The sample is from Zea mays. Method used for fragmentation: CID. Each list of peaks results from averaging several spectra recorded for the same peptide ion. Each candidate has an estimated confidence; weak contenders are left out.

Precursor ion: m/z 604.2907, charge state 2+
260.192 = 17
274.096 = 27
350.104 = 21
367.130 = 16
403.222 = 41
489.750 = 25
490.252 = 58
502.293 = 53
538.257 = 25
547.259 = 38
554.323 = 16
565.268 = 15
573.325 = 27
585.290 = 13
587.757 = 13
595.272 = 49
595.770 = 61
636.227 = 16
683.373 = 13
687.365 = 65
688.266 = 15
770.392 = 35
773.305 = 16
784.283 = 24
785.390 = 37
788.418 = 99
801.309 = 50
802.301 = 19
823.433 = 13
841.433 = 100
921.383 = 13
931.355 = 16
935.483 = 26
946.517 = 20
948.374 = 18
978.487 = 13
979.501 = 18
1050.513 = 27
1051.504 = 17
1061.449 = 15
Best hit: NN[Deamidated]HASEFFLK [good]; or N[Deamidated]NHASEFFLK [speculative]
Modifications: deamidation on N2
Theoretical neutral mass: 1206.5669 Da
Cleavages seen: 9 of 9
Ions assigned (top candidate): y7 (841.433) | prec-NH3^2+ (595.770) | b7 (801.309) | prec-H2O^2+ (595.272) | y9^2+ (547.259) | y6 (770.392) | y8^2+ (489.750) | y9-H2O^2+ (538.257) | b7-NH3 (784.283) | b3-NH3 (350.104) | b7 M+1 (802.301) | b8 (948.374) | y2 (260.192) | y4 (554.323) | b8-NH3 (931.355) | a7 (773.305) | b3 (367.130) | b6-H2O (636.227) | b9 (1061.449) | y7-H2O (823.433) | y8 (978.487) | y5 (683.373)